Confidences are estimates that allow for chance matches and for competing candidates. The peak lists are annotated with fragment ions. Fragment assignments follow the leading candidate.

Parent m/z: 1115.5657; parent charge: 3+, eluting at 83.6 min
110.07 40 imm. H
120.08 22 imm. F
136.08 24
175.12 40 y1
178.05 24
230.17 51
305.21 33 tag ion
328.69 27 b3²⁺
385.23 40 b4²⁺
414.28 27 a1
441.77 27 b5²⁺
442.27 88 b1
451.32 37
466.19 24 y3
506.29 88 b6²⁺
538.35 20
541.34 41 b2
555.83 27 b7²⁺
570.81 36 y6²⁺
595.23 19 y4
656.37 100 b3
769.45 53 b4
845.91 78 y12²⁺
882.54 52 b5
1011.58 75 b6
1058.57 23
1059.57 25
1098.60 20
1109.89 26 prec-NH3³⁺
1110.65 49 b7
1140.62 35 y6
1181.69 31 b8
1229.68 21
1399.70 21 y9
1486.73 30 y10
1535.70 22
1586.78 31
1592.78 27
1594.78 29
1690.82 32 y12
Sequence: (+304.21)-HVDLLEVAQETDGFSGSDLK(+304.21)EMC(+57.02)R [99%]
Elemental formula: C130[13C]14H232N34[15N]4O48S2; Explained intensity: 77%; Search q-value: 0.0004; Protein: Outer mitochondrial transmembrane helix translocase (Atad1, Q9D5T0); Residues: 281-304; Organism: Mus musculus; Stretches of unproven order: Q9-D12, G13-F14, G16-D18, L19-K20, M22-C23

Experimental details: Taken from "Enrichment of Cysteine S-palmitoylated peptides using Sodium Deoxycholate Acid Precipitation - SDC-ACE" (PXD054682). The study's record names Acyrthosiphon pisum and Mus musculus. Carbonate membrane enrichment, NEM blocking of free cysteines, Lys-C/trypsin digestion, TMTpro labelling, SDC acid precipitation, DTT de-palmitoylation and iodoacetamide alkylation, high-pH RP fractionation into 20 fractions; nanoLC C18, Orbitrap Exploris 480, HCD. Recorded for this sample: material: tissue membrane protein fraction (pooled TMT mix of six tissues); tmt channels: kidney, heart, brain, liver, brown adipose tissue, white adipose tissue (2 replicates each), tissue mixture; extract: SDC-ACE enriched de-palmitoylated peptides; method: TMTpro labelling, high pH RP fractionation, Orbitrap Exploris 480, HCD; fraction: high pH fraction 04. Protease: trypsin. Fragmentation | HCD.